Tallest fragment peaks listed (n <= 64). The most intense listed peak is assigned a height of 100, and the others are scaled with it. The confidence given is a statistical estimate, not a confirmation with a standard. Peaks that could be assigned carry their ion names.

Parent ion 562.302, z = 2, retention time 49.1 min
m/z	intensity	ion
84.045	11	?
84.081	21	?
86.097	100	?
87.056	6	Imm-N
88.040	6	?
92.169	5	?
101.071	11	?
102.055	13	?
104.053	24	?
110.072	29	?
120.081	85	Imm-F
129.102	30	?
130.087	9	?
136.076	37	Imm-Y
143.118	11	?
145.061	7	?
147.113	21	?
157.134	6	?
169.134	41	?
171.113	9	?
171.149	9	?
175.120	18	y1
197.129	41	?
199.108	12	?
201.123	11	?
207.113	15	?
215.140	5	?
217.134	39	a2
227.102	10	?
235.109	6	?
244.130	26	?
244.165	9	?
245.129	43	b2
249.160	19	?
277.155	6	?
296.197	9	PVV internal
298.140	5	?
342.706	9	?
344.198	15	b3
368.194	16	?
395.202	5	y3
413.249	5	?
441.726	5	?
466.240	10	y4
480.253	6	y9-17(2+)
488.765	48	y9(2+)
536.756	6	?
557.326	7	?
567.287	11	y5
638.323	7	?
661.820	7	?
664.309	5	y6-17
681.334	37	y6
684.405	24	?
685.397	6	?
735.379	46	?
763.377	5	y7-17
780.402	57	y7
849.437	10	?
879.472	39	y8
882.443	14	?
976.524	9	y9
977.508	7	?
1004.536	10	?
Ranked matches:
1. FPVVNTAYGR: secure, 99%
PTMs: none
Molecular formula: C52H78N14O14
Share of listed intensity explained: 41%
Cleavages seen: 8 of 9
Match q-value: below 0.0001
Protein: Neuroligin-2 (Nlgn2, Q69ZK9)
Organism: Mus musculus

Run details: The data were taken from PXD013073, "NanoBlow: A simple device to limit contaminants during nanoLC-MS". Taxon: Mus musculus. Experimental condition: material: brain tryptic digest; dose: 100 ng peptide injected. Proteins were subjected to digestion with trypsin. The instrument in this experiment was Q Exactive; ions were fragmented by HCD.